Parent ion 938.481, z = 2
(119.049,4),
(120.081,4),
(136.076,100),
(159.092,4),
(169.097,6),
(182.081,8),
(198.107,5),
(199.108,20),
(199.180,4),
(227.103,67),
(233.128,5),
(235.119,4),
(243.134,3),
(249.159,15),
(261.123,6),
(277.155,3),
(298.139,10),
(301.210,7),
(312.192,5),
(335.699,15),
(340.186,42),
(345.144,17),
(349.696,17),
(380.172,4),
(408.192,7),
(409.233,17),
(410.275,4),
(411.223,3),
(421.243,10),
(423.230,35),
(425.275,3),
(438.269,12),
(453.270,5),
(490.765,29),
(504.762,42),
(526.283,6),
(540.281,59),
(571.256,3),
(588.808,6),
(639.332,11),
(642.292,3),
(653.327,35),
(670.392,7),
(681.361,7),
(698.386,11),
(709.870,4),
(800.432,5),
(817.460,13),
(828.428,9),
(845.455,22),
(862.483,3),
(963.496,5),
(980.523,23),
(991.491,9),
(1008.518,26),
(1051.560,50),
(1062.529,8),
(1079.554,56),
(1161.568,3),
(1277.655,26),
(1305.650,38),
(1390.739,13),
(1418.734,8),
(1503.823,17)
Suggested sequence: (+144.10)-RHPYFYAPELLYY (99%)
Calculated mass: 1874.9477 Da
Backbone bonds with an ion: 11 of 12
Marked peaks: 120.081 [immonium F] | 136.076 [immonium Y] | 169.097 [int. AP] | 182.081 [y1] | 199.108 [int. PE-CO] | 227.103 [int. PE] | 233.128 [int. PY-CO] | 235.119 [int. HP] | 243.134 [int. EL] | 249.159 [int. LY-CO] | 261.123 [int. PY] | 277.155 [int. LY] | 298.139 [int. APE] | 301.210 [b1] | 340.186 [int. PEL] | 345.144 [y2] | 408.192 [int. PYF] | 410.275 [a2] | 411.223 [int. APEL] | 421.243 [b2-NH3] | 438.269 [b2] | 453.270 [int. PELL] | 504.762 [b6²⁺] | 540.281 [b7²⁺] | 571.256 [int. PYFY] | 588.808 [b8²⁺] | 642.292 [int. PYFYA] | 653.327 [b9²⁺] | 670.392 [a4] | 681.361 [b4-NH3] | 698.386 [b4] | 709.870 [b10²⁺] | 817.460 [a5] | 828.428 [b5-NH3] | 845.455 [b5] | 980.523 [a6] | 991.491 [b6-NH3] | 1008.518 [b6] | 1051.560 [a7] | 1062.529 [b7-NH3] | 1079.554 [b7] | 1277.655 [a9] | 1305.650 [b9] | 1390.739 [a10] | 1418.734 [b10]

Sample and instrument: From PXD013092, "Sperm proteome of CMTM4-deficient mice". The material is from Mus musculus. Sample details: material: sperm; itraq mix: Cmtm4 knockout and wild type. The sample was digested using trypsin. The instrument used was Q Exactive.